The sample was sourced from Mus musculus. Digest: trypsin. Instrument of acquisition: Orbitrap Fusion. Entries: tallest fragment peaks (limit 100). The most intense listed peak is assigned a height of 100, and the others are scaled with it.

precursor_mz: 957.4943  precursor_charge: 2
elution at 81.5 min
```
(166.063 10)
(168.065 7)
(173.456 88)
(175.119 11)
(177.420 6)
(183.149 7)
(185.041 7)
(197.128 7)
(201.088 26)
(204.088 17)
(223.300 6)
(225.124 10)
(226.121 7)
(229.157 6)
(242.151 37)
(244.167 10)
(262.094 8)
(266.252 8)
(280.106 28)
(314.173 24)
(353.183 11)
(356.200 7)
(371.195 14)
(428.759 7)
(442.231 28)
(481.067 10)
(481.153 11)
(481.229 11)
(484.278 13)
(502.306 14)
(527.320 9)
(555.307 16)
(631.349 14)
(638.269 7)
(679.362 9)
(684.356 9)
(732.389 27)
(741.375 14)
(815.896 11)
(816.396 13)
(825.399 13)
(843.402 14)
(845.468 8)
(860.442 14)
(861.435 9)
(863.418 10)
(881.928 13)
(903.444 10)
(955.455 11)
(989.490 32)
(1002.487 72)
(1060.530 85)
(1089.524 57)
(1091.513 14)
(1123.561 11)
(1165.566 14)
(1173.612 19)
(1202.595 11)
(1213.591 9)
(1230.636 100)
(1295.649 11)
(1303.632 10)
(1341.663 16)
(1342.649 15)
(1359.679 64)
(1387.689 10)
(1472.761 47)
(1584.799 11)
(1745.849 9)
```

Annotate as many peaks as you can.
631.349 (y5) | 732.389 (y6) | 860.442 (y7) | 989.490 (y8) | 1060.530 (y9) | 1173.612 (y10) | 1230.636 (y11) | 1359.679 (y12) | 1472.761 (y13) | 201.088 (b2) | 314.173 (b3) | 442.231 (b4) | 684.356 (b6) | 741.375 (b7) | 1341.663 (y12-H2O) | 1342.649 (y12-NH3) | 1165.566 (b11-NH3) | 242.151 (int. IQ) | 353.183 (int. EIQ-H2O) | 371.195 (int. EIQ) | 484.278 (int. EIQL) | 861.435 (y7 13C)

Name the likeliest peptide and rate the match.
AEIQLEGIAEQTENLQK, 0.99

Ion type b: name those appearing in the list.
b2, b3, b4, b6 and b7.